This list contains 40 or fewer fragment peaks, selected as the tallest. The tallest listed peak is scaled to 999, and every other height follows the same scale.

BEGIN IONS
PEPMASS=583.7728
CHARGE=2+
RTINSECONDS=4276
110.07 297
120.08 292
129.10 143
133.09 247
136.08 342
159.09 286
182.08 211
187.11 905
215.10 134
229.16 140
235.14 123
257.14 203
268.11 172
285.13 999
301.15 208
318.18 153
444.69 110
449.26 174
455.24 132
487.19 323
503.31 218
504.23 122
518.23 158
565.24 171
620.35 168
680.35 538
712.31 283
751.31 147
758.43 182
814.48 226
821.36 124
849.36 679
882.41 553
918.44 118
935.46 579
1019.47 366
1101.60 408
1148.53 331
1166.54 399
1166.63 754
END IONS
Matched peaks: 318.18 (y2); 455.24 (y3); 680.35 (y5); 882.41 (y7); 1019.47 (y8); 285.13 (b2); 487.19 (b4); 712.31 (b6); 849.36 (b7); 518.23 (b8(2+)); 257.14 (a2); 821.36 (a7); 1166.54 (precursor); 110.07 (H immonium); 120.08 (F immonium); 159.09 (W immonium)
Suggested sequence: FHSDPQHWL
Chance of being right: 0.99
Other possibilities: none
Modified residues: none
Monoisotopic mass: 1165.5305 Da
Precursor mass error: +0.5 ppm
Share of listed intensity explained: 48%
Bond coverage: 6 of 8
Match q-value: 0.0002
From protein: Specifically androgen-regulated gene protein (SARG, Q9BW04)
Protein positions: 314-322
Neutral mass: 1165.531 Da
Order not fixed by the main ion series: S3-D4, P5-Q6

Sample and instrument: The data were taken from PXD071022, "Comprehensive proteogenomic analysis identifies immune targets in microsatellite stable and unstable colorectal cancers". This one is from Homo sapiens. Experimental condition: material: primary tumor tissue (colon); clinical group: colorectal adenocarcinoma; extract: HLA class I peptides (W6/32 immunoprecipitation). Keep in mind that nobody digested this sample with a protease before measuring it. Instrument of acquisition: Orbitrap Ascend.